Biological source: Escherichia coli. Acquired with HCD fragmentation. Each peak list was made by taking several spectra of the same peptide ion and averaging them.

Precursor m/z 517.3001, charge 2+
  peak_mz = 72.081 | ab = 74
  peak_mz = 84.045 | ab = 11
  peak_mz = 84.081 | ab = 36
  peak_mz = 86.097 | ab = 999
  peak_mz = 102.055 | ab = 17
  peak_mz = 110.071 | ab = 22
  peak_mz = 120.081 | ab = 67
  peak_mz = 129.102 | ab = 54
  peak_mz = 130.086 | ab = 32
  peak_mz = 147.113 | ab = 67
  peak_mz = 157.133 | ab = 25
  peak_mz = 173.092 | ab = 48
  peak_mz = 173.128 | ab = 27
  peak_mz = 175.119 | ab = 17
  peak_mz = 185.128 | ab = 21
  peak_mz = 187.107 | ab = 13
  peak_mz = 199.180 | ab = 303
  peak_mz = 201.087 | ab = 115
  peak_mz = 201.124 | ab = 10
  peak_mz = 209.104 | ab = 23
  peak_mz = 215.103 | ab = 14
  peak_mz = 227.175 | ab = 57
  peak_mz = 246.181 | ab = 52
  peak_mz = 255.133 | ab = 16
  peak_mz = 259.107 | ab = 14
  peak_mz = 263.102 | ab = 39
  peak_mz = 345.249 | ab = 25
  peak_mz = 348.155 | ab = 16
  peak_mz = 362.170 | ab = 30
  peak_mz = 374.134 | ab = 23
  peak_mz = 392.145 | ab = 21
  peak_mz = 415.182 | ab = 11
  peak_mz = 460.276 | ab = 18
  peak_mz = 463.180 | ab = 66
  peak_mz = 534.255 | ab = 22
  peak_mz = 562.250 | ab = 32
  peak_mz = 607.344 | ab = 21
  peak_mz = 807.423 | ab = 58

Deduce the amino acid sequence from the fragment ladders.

The precursor m/z of 517.3001 at charge 2+ translates to a neutral mass of 1032.586 Da.

y ions read from the C-terminal end; the starting point is water plus a proton (19.018):
y1 147.113: +128.095 = K
y2 246.181: +99.068 = V
y3 345.249: +99.068 = V
y4 460.276: +115.027 = D
y5 607.344: +147.068 = F
y7 807.423: +200.079 = possibly A + E, or C + P (order not shown)
Whole peptide (MH+) minus the last y ion: 226.17 = tentatively L/I + L/I

So far the sequence reads [gap 226.17][gap 200.079]FDVVK, with masses in place of the unread parts.

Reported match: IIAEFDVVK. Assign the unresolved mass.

II accounts for the 226.17 gap (calc. 226.168).
AE accounts for the 200.079 gap (calc. 200.080).
Total: 1032.586 Da calculated, 1032.586 Da from the precursor.

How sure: 99%
Explained peaks: imm(V) at 72.081 | imm(E-H2O) at 84.045 | imm(K-NH3) at 84.081 | imm(L/I) at 86.097 | imm(E) at 102.055 | imm(F) at 120.081 | y1-H2O at 129.102 | y1-NH3 at 130.086 | y1 at 147.113 | int. IA-CO at 157.133 | int. AE-CO at 173.092 | int. IA at 185.128 | int. DV-CO at 187.107 | a2 at 199.180 | int. AE at 201.087 | int. DV at 215.103 | b2 at 227.175 | y2 at 246.181 | int. FD at 263.102 | y3 at 345.249 | int. AEF at 348.155 | int. FDV at 362.170 | int. EFD-H2O at 374.134 | int. EFD at 392.145 | y4 at 460.276 | int. AEFD at 463.180 | y5 at 607.344 | y7 at 807.423